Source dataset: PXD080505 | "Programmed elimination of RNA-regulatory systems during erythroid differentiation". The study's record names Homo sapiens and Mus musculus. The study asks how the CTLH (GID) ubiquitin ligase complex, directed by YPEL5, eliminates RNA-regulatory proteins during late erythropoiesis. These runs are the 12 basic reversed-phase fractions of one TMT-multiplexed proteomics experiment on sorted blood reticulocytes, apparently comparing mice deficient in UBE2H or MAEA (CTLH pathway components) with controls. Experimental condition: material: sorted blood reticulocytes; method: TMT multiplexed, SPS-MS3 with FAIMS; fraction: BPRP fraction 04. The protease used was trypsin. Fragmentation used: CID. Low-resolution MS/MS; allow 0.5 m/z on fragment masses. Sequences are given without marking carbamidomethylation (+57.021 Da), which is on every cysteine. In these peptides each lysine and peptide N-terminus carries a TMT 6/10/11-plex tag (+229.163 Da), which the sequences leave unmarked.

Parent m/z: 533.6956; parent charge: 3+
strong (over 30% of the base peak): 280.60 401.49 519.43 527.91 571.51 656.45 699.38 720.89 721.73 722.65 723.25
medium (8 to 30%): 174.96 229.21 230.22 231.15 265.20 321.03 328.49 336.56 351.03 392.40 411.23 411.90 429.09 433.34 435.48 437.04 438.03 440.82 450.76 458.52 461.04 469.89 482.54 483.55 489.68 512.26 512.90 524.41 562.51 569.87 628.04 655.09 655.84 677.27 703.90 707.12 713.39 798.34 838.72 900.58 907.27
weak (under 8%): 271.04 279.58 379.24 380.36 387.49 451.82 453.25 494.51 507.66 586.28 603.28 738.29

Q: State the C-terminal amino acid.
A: Arginine, written R.

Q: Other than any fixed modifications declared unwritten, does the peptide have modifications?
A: Modifications to report: none.

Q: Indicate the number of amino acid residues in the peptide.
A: 10 residues.

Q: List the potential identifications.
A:
  KLTVLQLGIR | 99%

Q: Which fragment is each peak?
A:
y1 174.96
y2-NH3 271.04
b2++ 351.03
b3++ 401.49
y8++ or b4++ 450.76
b5++ 507.66
precursor-H2O+++ 527.91
b6-H2O++ 562.51
b6++ 571.51
y5 586.28
b7++ 628.04
b8++ 656.45
y6 699.38
y7 798.34
b4 900.58